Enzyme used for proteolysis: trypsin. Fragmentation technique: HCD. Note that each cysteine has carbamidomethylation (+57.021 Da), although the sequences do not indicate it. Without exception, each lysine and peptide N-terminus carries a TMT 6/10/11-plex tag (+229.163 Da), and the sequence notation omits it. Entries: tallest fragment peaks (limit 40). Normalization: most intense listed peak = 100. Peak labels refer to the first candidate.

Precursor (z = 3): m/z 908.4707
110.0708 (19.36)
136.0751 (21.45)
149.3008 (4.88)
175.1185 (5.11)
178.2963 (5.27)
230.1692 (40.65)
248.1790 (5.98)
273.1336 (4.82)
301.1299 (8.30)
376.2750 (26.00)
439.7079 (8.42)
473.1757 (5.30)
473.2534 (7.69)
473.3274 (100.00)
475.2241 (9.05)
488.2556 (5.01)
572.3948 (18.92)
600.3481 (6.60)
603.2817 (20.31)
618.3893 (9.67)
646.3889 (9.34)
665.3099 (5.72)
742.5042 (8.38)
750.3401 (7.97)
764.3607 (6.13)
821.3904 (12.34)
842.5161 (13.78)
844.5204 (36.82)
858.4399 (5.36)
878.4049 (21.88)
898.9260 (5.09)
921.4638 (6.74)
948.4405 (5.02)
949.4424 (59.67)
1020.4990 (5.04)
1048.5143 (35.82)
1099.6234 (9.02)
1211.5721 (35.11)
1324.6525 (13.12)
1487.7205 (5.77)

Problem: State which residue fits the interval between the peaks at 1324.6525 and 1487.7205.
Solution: Difference 163.0680, in line with tyrosine (Y) (residue mass 163.0633).

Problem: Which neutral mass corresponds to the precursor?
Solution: 2722.390 Da, which is the difference m/z − 1.00728 multiplied by 3.

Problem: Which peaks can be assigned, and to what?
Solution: y2 473.33 | b7 949.44 | intact tag 230.17 | b8 1048.51 | b9 1211.57 | y1 376.28 | b6 878.40 | Y immonium 136.08 | b3 603.28 | H immonium 110.07 | y3 572.39 | b10 1324.65 | b5 821.39 | y9 1099.62 | y5 742.50 | YH internal 301.13 | b4 750.34 | b11 1487.72 | YHGD internal 473.18 | b14(2+) 898.93 | b2 488.26 | YH-CO internal 273.13

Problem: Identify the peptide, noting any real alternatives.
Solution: EEDFAGAVYIYHGDANGIVPK, confident, 99%